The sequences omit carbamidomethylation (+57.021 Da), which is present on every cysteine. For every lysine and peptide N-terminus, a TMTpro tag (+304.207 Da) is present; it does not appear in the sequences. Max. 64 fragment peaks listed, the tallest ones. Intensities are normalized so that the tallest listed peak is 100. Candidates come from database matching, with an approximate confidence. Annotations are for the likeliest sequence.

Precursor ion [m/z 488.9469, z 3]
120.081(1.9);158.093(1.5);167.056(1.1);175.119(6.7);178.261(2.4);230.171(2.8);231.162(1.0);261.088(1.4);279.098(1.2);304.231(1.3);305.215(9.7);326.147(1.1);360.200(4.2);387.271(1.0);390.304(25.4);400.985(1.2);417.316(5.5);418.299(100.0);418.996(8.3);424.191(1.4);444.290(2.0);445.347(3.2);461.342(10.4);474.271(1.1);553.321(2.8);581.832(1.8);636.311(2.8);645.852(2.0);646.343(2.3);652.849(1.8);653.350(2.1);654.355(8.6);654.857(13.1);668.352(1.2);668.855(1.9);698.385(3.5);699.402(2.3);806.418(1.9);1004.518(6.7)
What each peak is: y1 +R = 175.119, y3 +GQ = 360.200, y5 +FE = 636.311, y7 +GL = 806.418, y9 +PT = 1004.518, b1^2 +R = 231.162, b7^2 = 553.321, b8^2 +G = 581.832, y1-NH3 = 158.093, F immonium = 120.081, whole tag = 305.215
Proposed peptide: RPTGLFEGQR (0.90)
Chemical formula: C58[13C]7H106N18[15N]2O18; Calculated monoisotopic mass: 1463.8170 Da; Precursor mass error: +1.3 ppm; Backbone bonds with an ion: 6 of 9; Order not shown by the fragments: P2-T3, G4-L5, F6-E7

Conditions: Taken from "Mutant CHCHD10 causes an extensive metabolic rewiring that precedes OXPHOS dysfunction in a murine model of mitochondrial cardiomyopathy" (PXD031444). Organism: Mus musculus. Experimental condition: material: heart. Peptides were generated by digestion with trypsin. Setup: Orbitrap Fusion Lumos, HCD.